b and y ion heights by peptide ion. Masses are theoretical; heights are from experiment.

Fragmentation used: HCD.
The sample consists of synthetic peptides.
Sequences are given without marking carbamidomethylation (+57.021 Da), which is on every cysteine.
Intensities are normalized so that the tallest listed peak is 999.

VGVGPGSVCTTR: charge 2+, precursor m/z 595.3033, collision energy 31
157.097 ... 160 = b2
175.119 ... 62 = y1
256.166 ... 73 = b3
276.167 ... 29 = y2
313.187 ... 107 = b4
377.214 ... 64 = y3
390.687 ... 8 = y7^2
410.240 ... 5 = b5
439.213 ... 999 = y8^2
467.261 ... 11 = b6
467.724 ... 840 = y9^2
517.258 ... 84 = y10^2
537.245 ... 280 = y4
545.769 ... 53 = y11^2
554.293 ... 7 = b7
636.313 ... 215 = y5
653.362 ... 6 = b8
723.345 ... 202 = y6
780.367 ... 377 = y7
877.420 ... 833 = y8
934.441 ... 952 = y9
1033.510 ... 53 = y10
1090.531 ... 107 = y11

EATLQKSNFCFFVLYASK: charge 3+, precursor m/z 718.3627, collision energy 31
147.113 ... 591 = y1
201.087 ... 313 = b2
234.145 ... 619 = y2
302.135 ... 252 = b3
305.182 ... 685 = y3
468.245 ... 795 = y4
543.277 ... 93 = b5
581.329 ... 916 = y5
680.398 ... 781 = y6
805.905 ... 217 = y13^2
827.466 ... 999 = y7
869.935 ... 94 = y14^2
872.447 ... 135 = b8
926.477 ... 110 = y15^2
974.535 ... 796 = y8
1019.516 ... 98 = b9
1134.565 ... 283 = y9
1281.634 ... 71 = y10

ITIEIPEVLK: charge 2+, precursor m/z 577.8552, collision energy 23
147.113 ... 241 = y1
215.139 ... 729 = b2
457.266 ... 204 = b4
470.789 ... 354 = y8^2
585.361 ... 481 = y5
698.445 ... 415 = y6
827.487 ... 776 = y7
940.571 ... 999 = y8

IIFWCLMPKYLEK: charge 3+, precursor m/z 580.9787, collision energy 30
147.113 ... 137 = y1
227.175 ... 388 = b2
276.155 ... 34 = y2
389.229 ... 50 = y6^2
552.303 ... 94 = y4
591.307 ... 310 = y9^2
684.346 ... 386 = y10^2
757.880 ... 999 = y11^2
777.451 ... 633 = y6
814.422 ... 166 = y12^2
908.491 ... 339 = y7
1021.575 ... 251 = y8
1181.606 ... 398 = y9